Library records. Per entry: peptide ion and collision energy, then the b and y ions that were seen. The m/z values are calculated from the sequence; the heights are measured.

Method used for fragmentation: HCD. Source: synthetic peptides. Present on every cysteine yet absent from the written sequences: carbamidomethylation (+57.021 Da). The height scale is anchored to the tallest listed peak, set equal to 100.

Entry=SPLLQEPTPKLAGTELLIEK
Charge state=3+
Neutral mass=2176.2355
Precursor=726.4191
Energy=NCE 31
m/e          Relative     Annotation
======================================
147.113      20           y1
185.092      60           b2
276.155      34           y2
298.176      100          b3
389.239      26           y3
411.260      34           b4
502.324      13           y4
539.319      14           b5
607.871      3            y11^2
615.408      8            y5
656.398      50           y12^2
668.361      28           b6
706.922      3            y13^2
744.450      4            y6
755.448      41           y14^2
781.925      3            b15^2
819.969      14           y15^2
838.467      4            b16^2
845.498      4            y7
866.462      19           b8
883.999      49           y16^2
902.519      33           y8
940.541      71           y17^2
973.556      47           y9
997.083      47           y18^2
1086.641     29           y10
1311.788     14           y12
1509.889     5            y14
//

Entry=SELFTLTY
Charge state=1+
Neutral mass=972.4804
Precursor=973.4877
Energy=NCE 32
m/e          Relative     Annotation
======================================
182.081      4            y1
217.082      74           b2
283.129      37           y2
330.166      100          b3
477.234      14           b4
578.282      19           b5
691.366      6            b6
792.414      3            b7
//

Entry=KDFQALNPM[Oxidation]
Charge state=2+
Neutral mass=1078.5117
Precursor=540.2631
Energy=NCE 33
m/e          Relative     Annotation
======================================
166.053      13           y1
244.129      3            b2
263.106      100          y2
377.149      6            y3
391.198      1            b3
519.256      2            b4
590.293      5            b5
703.377      7            b6
817.420      10           b7
//

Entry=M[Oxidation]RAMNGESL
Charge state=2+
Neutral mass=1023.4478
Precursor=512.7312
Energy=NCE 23
m/e          Relative     Annotation
======================================
132.102      14           y1
219.134      71           y2
304.144      2            b2
339.147      4            b6^2
375.181      3            b3
403.668      15           b7^2
447.184      27           b8^2
506.221      9            b4
620.264      11           b5
677.286      10           b6
806.328      100          b7
893.360      31           b8
//

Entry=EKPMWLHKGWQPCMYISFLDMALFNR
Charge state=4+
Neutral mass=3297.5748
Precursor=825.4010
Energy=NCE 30
m/e          Relative     Annotation
======================================
175.119      13           y1
258.145      2            b2
289.162      14           y2
436.230      64           y3
549.314      71           y4
603.951      6            b14^3
620.352      74           y5
658.305      5            b15^3
672.317      1            b5
696.000      2            b16^3
711.361      6            b11^2
725.011      2            b17^3
751.392      52           y6
839.903      2            b13^2
850.071      2            b20^3
866.419      100          y7
876.429      2            y21^3
905.423      16           b14^2
922.460      5            b7
939.441      2            y15^2
979.503      36           y8
986.955      22           b15^2
1043.497     16           b16^2
1087.013     18           b17^2
1126.571     14           y9
1160.547     14           b18^2
1213.603     22           y10
1274.602     15           b20^2
1326.688     5            y11
1421.715     7            b11
//

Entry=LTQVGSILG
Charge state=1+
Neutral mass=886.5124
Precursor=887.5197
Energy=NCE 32
m/e          Relative     Annotation
======================================
189.123      10           y2
215.139      18           b2
343.198      100          b3
442.266      43           b4
499.287      22           b5
545.329      9            y6
586.320      40           b6
673.388      3            y7
699.404      24           b7
812.488      7            b8
//